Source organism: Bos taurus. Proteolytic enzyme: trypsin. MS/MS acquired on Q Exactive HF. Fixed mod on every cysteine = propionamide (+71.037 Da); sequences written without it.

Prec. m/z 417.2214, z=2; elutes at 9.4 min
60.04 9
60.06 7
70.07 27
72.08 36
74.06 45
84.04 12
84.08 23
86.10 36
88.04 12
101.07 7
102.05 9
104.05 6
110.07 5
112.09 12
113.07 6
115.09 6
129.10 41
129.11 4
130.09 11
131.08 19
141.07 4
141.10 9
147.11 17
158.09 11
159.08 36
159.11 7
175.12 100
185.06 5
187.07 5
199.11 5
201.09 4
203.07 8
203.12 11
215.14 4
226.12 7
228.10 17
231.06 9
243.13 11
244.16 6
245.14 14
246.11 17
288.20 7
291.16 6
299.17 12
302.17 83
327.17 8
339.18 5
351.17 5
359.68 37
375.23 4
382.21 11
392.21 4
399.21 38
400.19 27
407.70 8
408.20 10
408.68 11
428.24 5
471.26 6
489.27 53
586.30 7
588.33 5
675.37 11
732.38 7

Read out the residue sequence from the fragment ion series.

The uncharged mass of the precursor at m/z 417.2214 (2+) is 832.428 Da.

For the y series, read from the C-terminus and start from water plus a proton (19.018):
y1 147.11: +128.09 = K
y3 291.16: +144.05 = a mass that would fit G + S
y4 392.21: +101.05 = T
y5 489.27: +97.06 = P
y6 588.33: +99.06 = V
y7 675.37: +87.04 = S
y8 732.38: +57.01 = G
The gap from the last y ion to the whole peptide (MH+) is 101.06, which corresponds to T

Start at 1.007 (a proton) and follow the b series from the N-terminus:
b2 159.08: +158.07 = a mass that would fit A + S, or G + T
b3 246.11: +87.03 = S

Putting the steps together: TGSVPT[gap 144.05]K. This is not a full sequence.

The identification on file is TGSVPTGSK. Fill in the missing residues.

144.05 = GS (calculated 144.053)
Total: 832.429 Da calculated, 832.428 Da from the precursor.

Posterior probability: 0.99
Fragment matches:
- imm S, 60.04
- imm P, 70.07
- imm V, 72.08
- a1, 74.06
- imm K-NH3, 84.08
- y1-H2O, 129.10
- y1-NH3, 130.09
- a2, 131.08
- b2-H2O, 141.07
- y1, 147.11
- b2, 159.08
- b3-H2O, 228.10
- y5++, 245.14
- b3, 246.11
- y3, 291.16
- b4-H2O, 327.17
- y4, 392.21
- y5-H2O, 471.26
- y5, 489.27
- y6, 588.33
- y7, 675.37
- y8, 732.38